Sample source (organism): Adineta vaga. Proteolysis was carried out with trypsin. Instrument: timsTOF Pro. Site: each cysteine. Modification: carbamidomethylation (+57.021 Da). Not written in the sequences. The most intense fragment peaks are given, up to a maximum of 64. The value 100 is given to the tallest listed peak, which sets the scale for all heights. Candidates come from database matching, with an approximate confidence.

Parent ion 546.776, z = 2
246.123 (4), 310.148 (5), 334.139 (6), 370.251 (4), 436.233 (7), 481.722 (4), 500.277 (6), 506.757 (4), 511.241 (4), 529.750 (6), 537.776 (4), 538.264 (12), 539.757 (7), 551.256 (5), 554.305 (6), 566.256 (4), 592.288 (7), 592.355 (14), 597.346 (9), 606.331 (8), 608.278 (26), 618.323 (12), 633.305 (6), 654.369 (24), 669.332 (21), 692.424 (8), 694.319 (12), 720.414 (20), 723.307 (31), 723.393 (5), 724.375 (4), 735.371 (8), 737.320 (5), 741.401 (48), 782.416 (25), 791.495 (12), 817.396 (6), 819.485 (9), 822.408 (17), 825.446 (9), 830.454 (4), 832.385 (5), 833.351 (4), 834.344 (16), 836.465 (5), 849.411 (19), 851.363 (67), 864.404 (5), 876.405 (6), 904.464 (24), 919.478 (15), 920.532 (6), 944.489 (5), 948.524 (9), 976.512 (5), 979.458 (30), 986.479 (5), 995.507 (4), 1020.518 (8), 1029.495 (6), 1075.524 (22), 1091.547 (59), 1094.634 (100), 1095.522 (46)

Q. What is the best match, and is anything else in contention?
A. LKQDGDNFR
Probability correct: 99%

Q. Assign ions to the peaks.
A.
y3+ 436.233
y8-NH3++ 481.722
precursor-NH3++ 538.264
y4+ 551.256
y5+ 608.278
y6+ 723.307
y7-H2O+ 833.351
y7-NH3+ 834.344
y7+ 851.363
y8+ 979.458

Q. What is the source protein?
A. Dynein heavy chain, cytoplasmic (EDS130_LOCUS21755, A0A814RNX3, Adineta ricciae), residues 719 to 727; number of other genes with the same peptide: 7.

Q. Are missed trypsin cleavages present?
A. 1 missed: after K2.

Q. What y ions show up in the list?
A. y3, y4, y5, y6, y7 and y8.